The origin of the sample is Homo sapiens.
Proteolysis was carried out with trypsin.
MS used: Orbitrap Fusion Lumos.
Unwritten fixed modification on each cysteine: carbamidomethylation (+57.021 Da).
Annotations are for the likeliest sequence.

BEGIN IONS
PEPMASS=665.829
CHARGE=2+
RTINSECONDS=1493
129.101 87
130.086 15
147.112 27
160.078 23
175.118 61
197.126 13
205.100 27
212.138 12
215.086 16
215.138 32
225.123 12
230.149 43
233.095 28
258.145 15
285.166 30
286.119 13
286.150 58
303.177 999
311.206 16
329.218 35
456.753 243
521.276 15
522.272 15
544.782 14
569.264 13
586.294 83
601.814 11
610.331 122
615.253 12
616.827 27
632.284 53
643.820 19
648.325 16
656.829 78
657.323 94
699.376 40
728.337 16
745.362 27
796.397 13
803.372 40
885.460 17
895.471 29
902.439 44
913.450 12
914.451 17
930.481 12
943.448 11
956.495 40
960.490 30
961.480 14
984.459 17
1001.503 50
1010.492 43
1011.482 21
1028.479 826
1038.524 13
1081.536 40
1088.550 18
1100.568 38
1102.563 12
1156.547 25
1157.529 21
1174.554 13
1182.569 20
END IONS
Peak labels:
175.118 y1+ +R
303.177 y2+ +Q
586.294 y5+ +PAD
699.376 y6+ +L
456.753 y8++ +GR
233.095 b2+ +MT
632.284 b6+
745.362 b7+ +L
913.450 b9+ +PA
1028.479 b10+ +D
1156.547 b11+ +Q
285.166 y2-H2O+
286.150 y2-NH3+
569.264 y5-NH3+
895.471 y8-NH3+
1081.536 y10-NH3+
215.086 b2-H2O+
286.119 b3-H2O+
615.253 b6-NH3+
728.337 b7-NH3+
205.100 a2+
885.460 a9+
656.829 prec-H2O++
Peptide matches:
- MTADGRLPADQR | 99%
Modifications: none
Calculated monoisotopic mass: 1329.6459 Da
Share of listed intensity explained: 70%
Cleavages seen: 7 of 11
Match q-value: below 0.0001
Measured neutral mass: 1329.643 Da
Stretches of unproven order: M1-T2, A3-D4, G5-R6, P8-A9
Likely co-fragmented peptide: TKVVVTMEHSAK/2 at m/z 665.36, with y1+ 147.112, b2+ 230.149, b3+ 329.218, y7+ 803.372, y8+ 902.439, y9+ 1001.503, y10+ 1100.568